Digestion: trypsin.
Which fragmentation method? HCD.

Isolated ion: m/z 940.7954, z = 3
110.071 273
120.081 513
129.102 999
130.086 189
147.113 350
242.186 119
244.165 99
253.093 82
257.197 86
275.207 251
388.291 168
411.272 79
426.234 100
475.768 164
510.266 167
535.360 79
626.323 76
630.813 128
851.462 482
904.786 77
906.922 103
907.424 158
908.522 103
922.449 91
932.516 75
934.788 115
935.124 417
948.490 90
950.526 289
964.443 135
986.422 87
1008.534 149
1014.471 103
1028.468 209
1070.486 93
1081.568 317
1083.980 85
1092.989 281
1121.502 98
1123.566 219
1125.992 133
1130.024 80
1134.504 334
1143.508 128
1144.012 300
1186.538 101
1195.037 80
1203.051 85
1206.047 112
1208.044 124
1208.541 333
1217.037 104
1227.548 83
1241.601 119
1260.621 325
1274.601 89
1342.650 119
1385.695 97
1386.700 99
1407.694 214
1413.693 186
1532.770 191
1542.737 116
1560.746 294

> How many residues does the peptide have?
The peptide has 23 residues.

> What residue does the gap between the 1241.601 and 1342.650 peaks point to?
The spacing comes out at 101.049. That corresponds to threonine (T), residue mass 101.048.

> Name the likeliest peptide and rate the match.
(ac)-LVRPEVDVMC(cam)TAFHDNEETFLKK (confident)

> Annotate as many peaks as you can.
129.102	y1-H2O
120.081	immonium F
851.462	b7
935.124	precursor-NH3^3
147.113	y1
1134.504	b19-H2O^2
1208.541	b20-NH3^2
1260.621	y10
1081.568	b9
1144.012	b19^2 M+1
1560.746	b13
950.526	b8
1092.989	b18^2
110.071	immonium H
275.207	y2
1123.566	y9
1407.694	y11
1028.468	b17^2
130.086	y1-NH3
1413.693	b12
388.291	y3
475.768	b8^2
907.424	b15^2 M+1
1008.534	y8
1143.508	b19^2
630.813	y10^2
1208.044	b20-H2O^2
242.186	int(LK)
1342.650	b11
1241.601	b10
1542.737	b13-H2O
934.788	precursor-H2O^3
1217.037	b20^2
906.922	b15^2
426.234	b7^2
1386.700	a12 M+1
1385.695	a12
1274.601	y21-H2O^2
257.197	y2-H2O
1083.980	b18-H2O^2
253.093	int(HD)
535.360	y4
411.272	b3
932.516	b8-H2O

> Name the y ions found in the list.
y1, y2, y3, y4, y8, y9, y10 and y11.

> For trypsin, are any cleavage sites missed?
1 missed: after K22.